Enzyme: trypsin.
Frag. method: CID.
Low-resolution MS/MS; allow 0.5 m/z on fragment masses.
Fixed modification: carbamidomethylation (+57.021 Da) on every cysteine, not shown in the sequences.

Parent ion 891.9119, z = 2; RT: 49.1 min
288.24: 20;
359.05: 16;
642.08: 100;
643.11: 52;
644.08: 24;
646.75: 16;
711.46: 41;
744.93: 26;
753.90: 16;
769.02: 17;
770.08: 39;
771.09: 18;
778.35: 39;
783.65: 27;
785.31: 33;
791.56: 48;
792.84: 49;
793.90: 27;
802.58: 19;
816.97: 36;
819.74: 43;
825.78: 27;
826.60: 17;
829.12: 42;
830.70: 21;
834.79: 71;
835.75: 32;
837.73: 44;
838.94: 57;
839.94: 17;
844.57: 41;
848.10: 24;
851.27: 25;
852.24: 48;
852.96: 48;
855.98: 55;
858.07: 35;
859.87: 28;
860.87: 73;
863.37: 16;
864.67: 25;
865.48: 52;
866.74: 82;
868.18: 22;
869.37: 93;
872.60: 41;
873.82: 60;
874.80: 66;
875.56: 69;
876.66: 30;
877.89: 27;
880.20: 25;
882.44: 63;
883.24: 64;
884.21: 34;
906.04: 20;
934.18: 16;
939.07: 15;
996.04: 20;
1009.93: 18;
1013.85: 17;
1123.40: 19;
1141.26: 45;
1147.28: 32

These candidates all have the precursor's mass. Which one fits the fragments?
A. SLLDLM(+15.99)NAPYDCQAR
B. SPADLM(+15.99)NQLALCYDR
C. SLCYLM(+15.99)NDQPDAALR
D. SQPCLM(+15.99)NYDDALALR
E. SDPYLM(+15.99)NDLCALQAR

SLCYLM(+15.99)NDQPDAALR, listed as C.

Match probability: 0.99
Matched peaks: 288.24 (y(2)), 359.05 (y(3)), 883.24 (p-H2O 2+), 1123.40 (b(9)-H2O)